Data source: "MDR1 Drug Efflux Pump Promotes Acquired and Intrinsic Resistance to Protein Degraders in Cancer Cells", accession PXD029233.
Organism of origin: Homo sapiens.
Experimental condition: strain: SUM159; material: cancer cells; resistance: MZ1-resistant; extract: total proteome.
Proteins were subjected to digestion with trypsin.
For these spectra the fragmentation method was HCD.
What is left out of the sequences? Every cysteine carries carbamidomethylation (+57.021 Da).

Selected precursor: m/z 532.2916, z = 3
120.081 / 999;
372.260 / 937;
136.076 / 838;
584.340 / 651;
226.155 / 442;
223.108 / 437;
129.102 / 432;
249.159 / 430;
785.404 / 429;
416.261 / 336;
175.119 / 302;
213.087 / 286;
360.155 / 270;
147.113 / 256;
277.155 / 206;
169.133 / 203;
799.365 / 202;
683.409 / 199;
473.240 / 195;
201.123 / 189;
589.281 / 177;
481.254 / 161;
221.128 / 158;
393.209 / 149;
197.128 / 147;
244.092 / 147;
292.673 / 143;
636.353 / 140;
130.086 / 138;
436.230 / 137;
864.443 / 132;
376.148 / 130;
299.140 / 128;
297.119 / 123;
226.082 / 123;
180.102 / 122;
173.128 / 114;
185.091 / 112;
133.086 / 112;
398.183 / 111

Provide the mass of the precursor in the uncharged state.
The neutral mass is 1593.853 Da, from (m/z − 1.00728) × 3.

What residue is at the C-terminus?
Lysine, written K.

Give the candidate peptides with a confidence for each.
IYYPDFIVPDPKK (prob. 99%)

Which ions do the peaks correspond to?
mz,ion
120.081,Imm-F
129.102,y1-H2O
130.086,y1-NH3
136.076,Imm-Y
147.113,y1
169.133,int(VP-CO)
185.091,int(PD-CO)
197.128,int(VP)
213.087,int(PD)
226.155,int(PK)
249.159,a2
277.155,b2
292.673,y5^2
360.155,int(PDF)
372.260,y3
376.148,int(YPD)
473.240,int(PDFI)
584.340,y5
683.409,y6
799.365,b6